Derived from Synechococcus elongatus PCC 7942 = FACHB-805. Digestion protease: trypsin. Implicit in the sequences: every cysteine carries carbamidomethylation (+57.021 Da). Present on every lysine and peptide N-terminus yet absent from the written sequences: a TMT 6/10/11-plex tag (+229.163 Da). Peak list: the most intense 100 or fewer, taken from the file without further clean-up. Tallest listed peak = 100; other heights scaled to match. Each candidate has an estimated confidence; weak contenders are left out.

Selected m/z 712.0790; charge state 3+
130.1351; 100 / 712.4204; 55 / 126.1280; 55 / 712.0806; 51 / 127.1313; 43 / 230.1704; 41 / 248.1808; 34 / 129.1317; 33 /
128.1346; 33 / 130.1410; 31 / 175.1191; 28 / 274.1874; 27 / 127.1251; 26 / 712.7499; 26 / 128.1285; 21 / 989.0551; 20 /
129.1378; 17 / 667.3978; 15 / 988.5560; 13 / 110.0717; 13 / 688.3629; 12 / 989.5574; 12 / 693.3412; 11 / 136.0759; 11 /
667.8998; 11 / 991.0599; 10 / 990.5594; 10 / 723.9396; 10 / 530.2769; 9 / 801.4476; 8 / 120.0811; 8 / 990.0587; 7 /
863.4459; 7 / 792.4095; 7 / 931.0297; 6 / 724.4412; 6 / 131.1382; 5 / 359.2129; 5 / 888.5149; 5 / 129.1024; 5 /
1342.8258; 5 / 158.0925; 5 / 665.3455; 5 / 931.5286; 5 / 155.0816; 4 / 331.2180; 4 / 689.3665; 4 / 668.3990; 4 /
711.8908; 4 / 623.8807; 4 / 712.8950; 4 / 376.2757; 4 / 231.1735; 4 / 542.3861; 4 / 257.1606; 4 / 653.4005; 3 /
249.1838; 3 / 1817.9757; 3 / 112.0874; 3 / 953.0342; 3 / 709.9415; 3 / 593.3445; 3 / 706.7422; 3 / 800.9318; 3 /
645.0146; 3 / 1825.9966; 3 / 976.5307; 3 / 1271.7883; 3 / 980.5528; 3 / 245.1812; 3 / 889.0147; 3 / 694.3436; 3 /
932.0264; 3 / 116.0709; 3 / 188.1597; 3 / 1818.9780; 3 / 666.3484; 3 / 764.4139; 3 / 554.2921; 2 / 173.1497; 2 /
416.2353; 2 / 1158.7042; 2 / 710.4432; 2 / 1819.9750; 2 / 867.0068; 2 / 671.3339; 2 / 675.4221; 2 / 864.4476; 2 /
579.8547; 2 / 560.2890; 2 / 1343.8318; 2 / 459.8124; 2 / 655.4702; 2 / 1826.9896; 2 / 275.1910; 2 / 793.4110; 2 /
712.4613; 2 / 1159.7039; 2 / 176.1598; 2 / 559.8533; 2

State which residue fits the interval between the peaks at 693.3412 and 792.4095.
It works out to 99.0683, which fits valine (V) (residue mass 99.0684).

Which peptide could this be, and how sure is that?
{"EGNYVALKLPSTEVR": "confident"}

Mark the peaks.
reporter 130.14
precursor+++ isotope 712.42
reporter 126.13
precursor+++ 712.08
reporter 127.13
tag ion 230.17
reporter 129.13
reporter 128.13
reporter 130.14
y1 175.12
y2 274.19
reporter 127.13
precursor+++ 2nd isotope 712.75
reporter 128.13
reporter 129.14
b8++ 667.40
y6 688.36
b4 693.34
immonium Y 136.08
b8++ isotope 667.90
b9++ 723.94
b3 530.28
y7 801.45
b6 863.45
b5 792.41
b13++ 931.03
b9++ isotope 724.44
reporter 131.14
b1 359.21
y14++ 888.51
y10 1342.83
y1-NH3 158.09
a4 665.35
b13++ isotope 931.53
a1 331.22
y6 isotope 689.37
b8++ 2nd isotope 668.40
tag ion isotope 231.17
int ALK 542.39
y2-NH3 257.16
immonium R-NH3 112.09
b7 976.53
y9 1271.79
b14++ 980.55
y14++ isotope 889.01
b4 isotope 694.34
b13++ 2nd isotope 932.03
a4 isotope 666.35
a5 764.41
b2 416.24
y8 1158.70
y6-NH3 671.33
b6 isotope 864.45
y8++ 579.85
y10 isotope 1343.83
int ALKL 655.47
y2 isotope 275.19
b5 isotope 793.41
y8 isotope 1159.70

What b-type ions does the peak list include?
b1, b2, b3, b4, b5, b6, b7, b8, b9, b13 and b14.

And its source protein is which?
Large ribosomal subunit protein uL2 (rplB, Q31L10), residues 168 to 182; it is shared, with other genes numbering 1.